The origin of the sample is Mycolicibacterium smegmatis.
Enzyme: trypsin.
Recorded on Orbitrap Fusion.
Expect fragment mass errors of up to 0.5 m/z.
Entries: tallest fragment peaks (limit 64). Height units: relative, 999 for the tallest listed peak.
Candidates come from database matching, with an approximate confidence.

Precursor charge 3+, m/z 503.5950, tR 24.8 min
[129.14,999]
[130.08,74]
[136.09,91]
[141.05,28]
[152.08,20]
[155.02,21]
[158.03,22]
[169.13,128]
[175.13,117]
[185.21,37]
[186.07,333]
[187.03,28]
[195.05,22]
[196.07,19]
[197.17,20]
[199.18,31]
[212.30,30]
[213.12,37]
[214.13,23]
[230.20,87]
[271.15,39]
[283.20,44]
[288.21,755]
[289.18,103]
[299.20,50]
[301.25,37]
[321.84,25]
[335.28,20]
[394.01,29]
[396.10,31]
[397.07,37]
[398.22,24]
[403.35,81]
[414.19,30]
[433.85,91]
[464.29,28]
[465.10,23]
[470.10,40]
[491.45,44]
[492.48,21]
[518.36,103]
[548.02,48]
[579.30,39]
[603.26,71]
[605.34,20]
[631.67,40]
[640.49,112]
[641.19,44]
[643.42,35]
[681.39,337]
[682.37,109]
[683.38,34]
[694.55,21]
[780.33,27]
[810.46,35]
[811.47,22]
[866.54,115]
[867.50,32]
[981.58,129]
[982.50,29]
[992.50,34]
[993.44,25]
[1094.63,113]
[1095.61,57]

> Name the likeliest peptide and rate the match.
1. TKGQLDGKYDDLR	near certain

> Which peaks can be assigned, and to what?
ion	m/z
y2	288.21
y5	681.39
y8	981.58
y1	175.13
y7	866.54
y9	1094.63
y11 2+	640.49
y5 M+1	682.37
y4	518.36
y7 2+	433.85
Imm-Y	136.09
b2	230.20
y3	403.35
y9 M+1	1095.61
y9 2+	548.02
y8 2+	491.45
b6	643.42
y7 M+1	867.50
b2-H2O	212.30
y8 M+1	982.50

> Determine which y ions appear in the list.
y1, y2, y3, y4, y5, y7, y8, y9 and y11.

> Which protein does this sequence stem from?
Alkyl hydroperoxide reductase AhpD (ahpD, Q50441), residues 87 to 99.